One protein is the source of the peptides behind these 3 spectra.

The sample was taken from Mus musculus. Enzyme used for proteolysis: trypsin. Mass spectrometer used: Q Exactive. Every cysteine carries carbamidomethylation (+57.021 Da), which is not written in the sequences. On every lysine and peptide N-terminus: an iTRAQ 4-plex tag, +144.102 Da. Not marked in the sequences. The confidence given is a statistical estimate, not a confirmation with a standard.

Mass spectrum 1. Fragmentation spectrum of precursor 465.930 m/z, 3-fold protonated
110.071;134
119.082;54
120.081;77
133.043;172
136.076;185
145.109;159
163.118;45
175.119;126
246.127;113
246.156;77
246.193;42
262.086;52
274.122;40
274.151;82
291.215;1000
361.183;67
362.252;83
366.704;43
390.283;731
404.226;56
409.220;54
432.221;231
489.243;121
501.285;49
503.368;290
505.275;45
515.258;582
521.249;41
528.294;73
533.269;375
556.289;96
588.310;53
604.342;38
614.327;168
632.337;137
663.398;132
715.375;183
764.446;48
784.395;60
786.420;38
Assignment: ESATVTCLVK
Confidence: very high, 99%
Lower-ranked matches: nothing close
Annotated peaks: 133.043 imm(C(cam)); 145.109 tag ion; 246.127 CL-CO internal; 246.156 a1; 262.086 TC internal; 274.122 CL internal; 274.151 b1; 291.215 y1; 361.183 b2; 390.283 y2; 404.226 a3; 432.221 b3; 503.368 y3; 505.275 a4; 515.258 b4-H2O; 533.269 b4; 604.342 a5; 614.327 b5-H2O; 632.337 b5; 663.398 y4; 715.375 b6-H2O; 764.446 y5

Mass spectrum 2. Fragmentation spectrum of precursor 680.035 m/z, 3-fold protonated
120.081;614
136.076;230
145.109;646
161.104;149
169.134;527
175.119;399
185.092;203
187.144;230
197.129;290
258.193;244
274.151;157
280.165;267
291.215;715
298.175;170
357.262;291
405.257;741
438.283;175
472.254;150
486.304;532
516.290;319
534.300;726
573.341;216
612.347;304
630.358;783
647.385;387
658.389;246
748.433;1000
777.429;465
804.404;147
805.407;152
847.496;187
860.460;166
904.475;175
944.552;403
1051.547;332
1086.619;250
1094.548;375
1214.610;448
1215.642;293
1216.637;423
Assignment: LVESGFTTDPVTIENK
Confidence: very high, 99%
Lower-ranked matches: nothing close
Annotated peaks: 120.081 imm(F); 145.109 tag ion; 169.134 PV-CO internal; 197.129 PV internal; 258.193 b1; 280.165 PVT-H2O internal; 291.215 y1; 298.175 PVT internal; 357.262 b2; 405.257 y2; 486.304 b3; 516.290 y3-H2O; 534.300 y3; 573.341 b4; 612.347 b5-H2O; 630.358 b5; 647.385 y4; 748.433 y5; 777.429 b6; 847.496 y6; 860.460 b7-H2O; 944.552 y7; 1094.548 b9

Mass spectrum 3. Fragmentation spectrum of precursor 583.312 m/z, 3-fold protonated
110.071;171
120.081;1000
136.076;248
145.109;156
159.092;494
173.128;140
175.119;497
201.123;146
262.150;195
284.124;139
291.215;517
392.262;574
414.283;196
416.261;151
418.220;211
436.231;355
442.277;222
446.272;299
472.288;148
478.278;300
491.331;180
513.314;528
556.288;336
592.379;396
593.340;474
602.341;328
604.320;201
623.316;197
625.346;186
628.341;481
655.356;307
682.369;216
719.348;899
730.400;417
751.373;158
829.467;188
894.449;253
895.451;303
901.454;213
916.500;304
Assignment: GFSPADISVQWLQR
Confidence: very high, 99%
Lower-ranked matches: nothing close
Annotated peaks: 120.081 imm(F); 145.109 tag ion; 159.092 imm(W); 173.128 IS-CO internal; 175.119 y1; 201.123 IS internal; 284.124 PAD internal; 416.261 y3; 418.220 b3-H2O; 436.231 b3; 556.288 QWLQ internal; 602.341 y4; 604.320 b5; 719.348 b6; 730.400 y5; 829.467 y6; 901.454 b8-H2O; 916.500 y7

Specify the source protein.
Immunoglobulin heavy constant mu (Ighm, P01872).

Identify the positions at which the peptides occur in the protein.
LVESGFTTDPVTIENK (155-170), ESATVTCLVK (346-355), GFSPADISVQWLQR (356-369).

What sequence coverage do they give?
40 of its 454 residues (9%).